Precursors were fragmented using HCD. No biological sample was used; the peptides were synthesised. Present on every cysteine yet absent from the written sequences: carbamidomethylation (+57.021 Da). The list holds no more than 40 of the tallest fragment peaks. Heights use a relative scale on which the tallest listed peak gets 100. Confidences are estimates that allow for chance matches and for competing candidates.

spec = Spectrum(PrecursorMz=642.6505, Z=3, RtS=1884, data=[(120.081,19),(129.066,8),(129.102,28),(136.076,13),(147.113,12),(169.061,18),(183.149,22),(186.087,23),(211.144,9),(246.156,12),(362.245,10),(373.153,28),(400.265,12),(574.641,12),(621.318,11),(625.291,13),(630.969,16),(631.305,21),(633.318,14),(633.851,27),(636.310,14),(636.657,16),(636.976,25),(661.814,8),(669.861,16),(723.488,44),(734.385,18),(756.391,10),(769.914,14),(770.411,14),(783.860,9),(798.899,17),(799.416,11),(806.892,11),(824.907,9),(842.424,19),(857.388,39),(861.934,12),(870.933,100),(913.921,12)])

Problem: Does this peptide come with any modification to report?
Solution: No, there is none to report.

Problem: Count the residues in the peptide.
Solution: Peptide length = 17 residues.

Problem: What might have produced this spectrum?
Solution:
1. GQGSEESEDHFPLLPRK | 99%

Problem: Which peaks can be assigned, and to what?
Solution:
120.08 Imm-F
129.10 y1-H2O
147.11 y1
169.06 b2-NH3
183.15 int PL-CO
186.09 b2
211.14 int PL
362.25 y6²⁺
400.27 y3
636.66 p-H2O³⁺
636.98 p-NH3³⁺
669.86 y11²⁺
723.49 y6
734.39 y12²⁺
798.90 y13²⁺
842.42 y14²⁺
861.93 y15-H2O²⁺
870.93 y15²⁺